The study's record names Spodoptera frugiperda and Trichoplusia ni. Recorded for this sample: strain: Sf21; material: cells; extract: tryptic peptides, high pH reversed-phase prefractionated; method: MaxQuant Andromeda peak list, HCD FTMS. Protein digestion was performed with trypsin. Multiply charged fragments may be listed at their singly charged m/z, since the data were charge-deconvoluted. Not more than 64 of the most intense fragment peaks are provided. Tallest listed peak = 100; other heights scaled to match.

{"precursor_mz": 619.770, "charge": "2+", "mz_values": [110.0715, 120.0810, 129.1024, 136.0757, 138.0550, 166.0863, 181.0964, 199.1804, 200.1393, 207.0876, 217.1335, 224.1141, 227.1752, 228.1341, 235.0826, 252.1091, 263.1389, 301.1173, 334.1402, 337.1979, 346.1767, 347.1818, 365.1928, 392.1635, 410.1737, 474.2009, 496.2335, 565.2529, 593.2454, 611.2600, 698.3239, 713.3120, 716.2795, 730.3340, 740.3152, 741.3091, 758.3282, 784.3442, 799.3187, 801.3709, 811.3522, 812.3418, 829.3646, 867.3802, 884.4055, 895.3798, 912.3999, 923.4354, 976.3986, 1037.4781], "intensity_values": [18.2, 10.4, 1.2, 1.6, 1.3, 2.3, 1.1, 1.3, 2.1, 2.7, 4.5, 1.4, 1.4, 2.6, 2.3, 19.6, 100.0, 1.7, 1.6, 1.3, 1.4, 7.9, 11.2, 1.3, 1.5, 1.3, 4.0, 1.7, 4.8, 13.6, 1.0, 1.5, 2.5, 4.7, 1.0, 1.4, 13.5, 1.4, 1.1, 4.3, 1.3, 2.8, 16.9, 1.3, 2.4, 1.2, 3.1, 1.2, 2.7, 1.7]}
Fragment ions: 166.0863 = y(1), 263.1389 = y(2), 410.1737 = y(3), 252.1091 = b(2), 365.1928 = b(3), 496.2335 = b(4), 611.2600 = b(5), 758.3282 = b(6), 829.3646 = b(7), 976.3986 = b(8), 346.1767 = y(3)-CH4SO, 392.1635 = y(3)-H2O, 923.4354 = y(8)-CH4SO, 1037.4781 = y(9)-CH4SO, 235.0826 = b(2)-NH3, 347.1818 = b(3)-H2O, 593.2454 = b(5)-H2O, 740.3152 = b(6)-H2O, 741.3091 = b(6)-NH3, 811.3522 = b(7)-H2O, 812.3418 = b(7)-NH3, 912.3999 = b(8)-CH4SO, 224.1141 = a(2), 337.1979 = a(3), 730.3340 = a(6), 801.3709 = a(7), 200.1393 = internal-NI-CO, 228.1341 = internal-NI, 334.1402 = internal-DFA, 474.2009 = internal-NIMD, 110.0715 = immonium H, 120.0810 = immonium F
Plausible peptides:
- HNIMDFAM[+15.9949]PF (99%)
Explained intensity: 89%
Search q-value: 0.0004
Observed mass: 1237.525 Da
Peptide ends: one end was not made by the enzyme
Order not shown by the fragments: H1-N2